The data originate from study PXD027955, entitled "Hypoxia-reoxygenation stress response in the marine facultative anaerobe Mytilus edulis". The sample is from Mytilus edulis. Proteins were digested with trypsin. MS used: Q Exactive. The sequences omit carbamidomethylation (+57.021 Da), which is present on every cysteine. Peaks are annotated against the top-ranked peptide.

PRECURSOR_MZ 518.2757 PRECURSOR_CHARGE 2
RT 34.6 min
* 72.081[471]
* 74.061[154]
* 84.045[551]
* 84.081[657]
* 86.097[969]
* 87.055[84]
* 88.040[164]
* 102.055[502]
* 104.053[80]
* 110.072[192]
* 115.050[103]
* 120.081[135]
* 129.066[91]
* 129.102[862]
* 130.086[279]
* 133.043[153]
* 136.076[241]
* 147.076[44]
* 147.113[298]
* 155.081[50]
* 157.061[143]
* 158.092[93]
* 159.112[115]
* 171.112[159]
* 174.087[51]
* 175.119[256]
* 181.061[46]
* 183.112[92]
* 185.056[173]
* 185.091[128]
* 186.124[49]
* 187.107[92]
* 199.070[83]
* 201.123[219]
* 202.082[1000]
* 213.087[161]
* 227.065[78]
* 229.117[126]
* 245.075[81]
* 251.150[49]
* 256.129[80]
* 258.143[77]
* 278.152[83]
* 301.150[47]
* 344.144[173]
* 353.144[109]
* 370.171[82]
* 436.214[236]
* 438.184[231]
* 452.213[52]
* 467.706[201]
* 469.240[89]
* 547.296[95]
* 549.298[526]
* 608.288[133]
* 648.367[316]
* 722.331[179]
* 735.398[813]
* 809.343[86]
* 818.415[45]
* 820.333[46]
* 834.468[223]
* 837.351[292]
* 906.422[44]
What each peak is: y1 at 175.119 | y4 at 436.214 | y5 at 549.298 | y6 at 648.367 | y7 at 735.398 | y8 at 834.468 | b2 at 202.082 | b3 at 301.150 | y1-NH3 at 158.092 | b2-NH3 at 185.056 | b4-H2O at 370.171 | b5-H2O at 469.240 | a2 at 174.087 | Imm-V at 72.081 | Imm-L/I at 86.097 | Imm-N at 87.055
Top candidate: SNVSVLSSSR
P(correct): 99%
Alternative assignments: none found
PTMs: none | Molecular formula: C41H74N14O17 | Calculated monoisotopic mass: 1034.5356 Da | Explained intensity: 40% | Cleavages seen: 6 of 9 | Neutral mass: 1034.537 Da | Stretches of unproven order: S1-N2